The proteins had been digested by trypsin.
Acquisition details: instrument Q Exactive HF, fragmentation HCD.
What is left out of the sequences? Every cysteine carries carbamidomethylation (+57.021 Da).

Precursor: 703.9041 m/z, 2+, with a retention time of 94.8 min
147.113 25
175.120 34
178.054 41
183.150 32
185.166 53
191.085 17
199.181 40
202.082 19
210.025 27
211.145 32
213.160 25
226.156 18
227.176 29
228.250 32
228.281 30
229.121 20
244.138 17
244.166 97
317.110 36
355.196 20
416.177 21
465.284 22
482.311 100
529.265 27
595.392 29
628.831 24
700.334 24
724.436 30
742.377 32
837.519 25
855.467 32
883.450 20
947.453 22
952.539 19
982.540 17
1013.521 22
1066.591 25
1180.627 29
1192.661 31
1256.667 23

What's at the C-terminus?
The residue is arginine (R).

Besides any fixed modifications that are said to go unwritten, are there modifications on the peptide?
No reportable modification.

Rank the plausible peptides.
LLNNDLELPPLR
How sure: 99%

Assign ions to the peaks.
y1 175.12 | a2 199.18 | b2 227.18 | y4-17 465.28 | y4 482.31 | y5 595.39 | y6 724.44 | y7 837.52 | y8 952.54 | y9 1066.59 | y10 1180.63

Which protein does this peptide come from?
PRA1 family protein (LOC112466212, A0A6J1RAY9, Temnothorax curvispinosus), residues 6 to 17; it is shared, with other genes numbering 1.